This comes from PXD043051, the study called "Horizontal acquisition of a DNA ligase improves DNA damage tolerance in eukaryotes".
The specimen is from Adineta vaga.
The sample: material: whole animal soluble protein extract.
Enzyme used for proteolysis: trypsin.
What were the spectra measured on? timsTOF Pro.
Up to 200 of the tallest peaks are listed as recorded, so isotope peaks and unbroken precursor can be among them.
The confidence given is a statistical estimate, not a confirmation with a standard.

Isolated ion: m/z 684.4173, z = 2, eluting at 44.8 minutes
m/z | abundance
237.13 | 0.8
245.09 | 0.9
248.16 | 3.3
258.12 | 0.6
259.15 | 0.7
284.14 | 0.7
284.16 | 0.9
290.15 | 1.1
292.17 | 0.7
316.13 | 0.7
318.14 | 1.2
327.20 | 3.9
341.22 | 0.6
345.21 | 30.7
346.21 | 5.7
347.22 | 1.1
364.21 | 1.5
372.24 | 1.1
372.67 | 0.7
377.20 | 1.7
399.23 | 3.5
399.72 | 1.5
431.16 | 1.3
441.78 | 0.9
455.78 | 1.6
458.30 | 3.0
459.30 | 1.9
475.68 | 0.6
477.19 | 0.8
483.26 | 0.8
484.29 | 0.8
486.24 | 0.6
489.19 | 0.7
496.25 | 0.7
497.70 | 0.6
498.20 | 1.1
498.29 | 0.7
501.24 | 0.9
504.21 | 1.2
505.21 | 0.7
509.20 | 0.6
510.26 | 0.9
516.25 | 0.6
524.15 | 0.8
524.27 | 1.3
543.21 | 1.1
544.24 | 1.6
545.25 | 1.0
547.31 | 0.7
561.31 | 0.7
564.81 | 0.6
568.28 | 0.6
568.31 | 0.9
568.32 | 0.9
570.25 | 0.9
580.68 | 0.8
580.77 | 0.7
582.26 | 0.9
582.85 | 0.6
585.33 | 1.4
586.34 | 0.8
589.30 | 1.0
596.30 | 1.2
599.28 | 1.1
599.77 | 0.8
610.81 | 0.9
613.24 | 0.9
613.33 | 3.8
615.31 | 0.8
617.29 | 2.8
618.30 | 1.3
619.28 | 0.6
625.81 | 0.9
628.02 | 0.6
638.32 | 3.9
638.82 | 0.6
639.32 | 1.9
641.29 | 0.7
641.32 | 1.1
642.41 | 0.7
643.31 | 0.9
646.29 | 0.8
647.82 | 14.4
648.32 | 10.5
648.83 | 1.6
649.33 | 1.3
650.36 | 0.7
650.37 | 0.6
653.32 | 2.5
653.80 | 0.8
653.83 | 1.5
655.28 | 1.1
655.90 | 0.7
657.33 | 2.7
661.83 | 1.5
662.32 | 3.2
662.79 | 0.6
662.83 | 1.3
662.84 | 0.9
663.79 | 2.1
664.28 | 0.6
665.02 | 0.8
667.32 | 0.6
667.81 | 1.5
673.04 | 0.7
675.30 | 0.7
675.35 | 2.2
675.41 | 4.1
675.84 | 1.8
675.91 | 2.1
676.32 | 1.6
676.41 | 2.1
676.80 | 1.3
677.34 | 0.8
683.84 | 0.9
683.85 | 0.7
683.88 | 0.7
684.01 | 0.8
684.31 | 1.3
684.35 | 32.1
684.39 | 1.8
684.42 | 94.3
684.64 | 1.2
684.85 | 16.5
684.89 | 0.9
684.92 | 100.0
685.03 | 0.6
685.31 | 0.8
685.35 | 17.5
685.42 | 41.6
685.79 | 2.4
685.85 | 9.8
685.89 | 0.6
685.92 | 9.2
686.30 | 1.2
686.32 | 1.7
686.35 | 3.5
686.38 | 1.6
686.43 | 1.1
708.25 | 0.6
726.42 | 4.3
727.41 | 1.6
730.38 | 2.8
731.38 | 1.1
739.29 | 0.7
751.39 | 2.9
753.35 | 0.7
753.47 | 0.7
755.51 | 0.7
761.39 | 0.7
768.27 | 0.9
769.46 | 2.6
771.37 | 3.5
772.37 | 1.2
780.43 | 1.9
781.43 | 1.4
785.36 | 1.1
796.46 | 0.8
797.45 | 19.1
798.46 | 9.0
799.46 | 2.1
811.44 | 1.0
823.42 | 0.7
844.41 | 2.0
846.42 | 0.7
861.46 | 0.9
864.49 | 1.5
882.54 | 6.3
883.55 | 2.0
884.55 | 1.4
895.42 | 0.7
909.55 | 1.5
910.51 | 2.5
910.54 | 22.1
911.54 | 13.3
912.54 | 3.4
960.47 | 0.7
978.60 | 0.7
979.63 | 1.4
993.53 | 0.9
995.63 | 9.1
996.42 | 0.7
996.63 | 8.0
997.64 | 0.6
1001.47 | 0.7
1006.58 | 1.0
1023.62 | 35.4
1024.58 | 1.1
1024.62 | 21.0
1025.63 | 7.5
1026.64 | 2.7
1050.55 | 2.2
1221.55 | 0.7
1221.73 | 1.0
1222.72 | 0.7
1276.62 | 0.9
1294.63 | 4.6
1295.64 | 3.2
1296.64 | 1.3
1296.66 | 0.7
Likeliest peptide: RVVEEIAIIPTK
Estimated confidence: 99%
Other possibilities: none
Modifications: none; Elemental formula: C62H110N16O18; Theoretical neutral mass: 1366.8184 Da; Intensity explained: 44%; Neutral mass: 1366.820 Da; Stretches of unproven order: R1-E4
Matched peaks:
mz,ion
248.16,y2
345.21,y3
458.30,y4
642.41,y6
755.51,y7
484.29,b4
613.33,b5
726.42,b6
797.45,b7
399.23,b7++
910.54,b8
455.78,b8++
1023.62,b9
1221.73,b11
327.20,y3-H2O
498.29,y9-H2O++
596.30,b5-NH3
780.43,b7-NH3
1006.58,b9-NH3
585.33,a5
769.46,a7
882.54,a8
995.63,a9
675.41,precursor-H2O++
675.91,precursor-NH3++
684.42,precursor++
346.21,y3 iso1
347.22,y3 iso2
459.30,y4 iso1
586.34,a5 iso1
676.41,precursor-NH3++ iso1
781.43,b7-NH3 iso1
798.46,b7 iso1
799.46,b7 iso2
883.55,a8 iso1
884.55,a8 iso2
911.54,b8 iso1
912.54,b8 iso2
996.63,a9 iso1
997.64,a9 iso2
1024.62,b9 iso1
1025.63,b9 iso2
1222.72,b11 iso1